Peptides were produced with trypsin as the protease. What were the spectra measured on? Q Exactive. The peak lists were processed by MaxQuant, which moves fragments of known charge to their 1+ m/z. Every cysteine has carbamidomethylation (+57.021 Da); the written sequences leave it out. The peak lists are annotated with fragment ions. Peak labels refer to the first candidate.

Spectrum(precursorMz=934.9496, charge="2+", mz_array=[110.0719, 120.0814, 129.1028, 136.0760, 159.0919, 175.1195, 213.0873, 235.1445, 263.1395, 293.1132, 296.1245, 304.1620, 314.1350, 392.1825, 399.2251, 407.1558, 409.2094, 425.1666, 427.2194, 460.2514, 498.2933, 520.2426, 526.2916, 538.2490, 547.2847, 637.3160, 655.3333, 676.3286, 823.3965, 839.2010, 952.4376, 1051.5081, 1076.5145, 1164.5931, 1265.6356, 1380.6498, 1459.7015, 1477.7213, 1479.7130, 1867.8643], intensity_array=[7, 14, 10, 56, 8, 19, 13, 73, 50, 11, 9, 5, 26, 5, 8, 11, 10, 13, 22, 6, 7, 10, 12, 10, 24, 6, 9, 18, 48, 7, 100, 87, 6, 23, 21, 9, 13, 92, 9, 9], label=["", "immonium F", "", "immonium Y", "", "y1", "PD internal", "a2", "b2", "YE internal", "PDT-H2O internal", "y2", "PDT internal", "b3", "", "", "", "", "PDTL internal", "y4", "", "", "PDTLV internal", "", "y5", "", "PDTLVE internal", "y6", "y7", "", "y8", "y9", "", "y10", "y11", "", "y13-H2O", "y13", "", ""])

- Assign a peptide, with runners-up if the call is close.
  1) VYEPDTLVEFESGVER 0.99

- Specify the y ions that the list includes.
  y1, y2, y4, y5, y6, y7, y8, y9, y10, y11 and y13.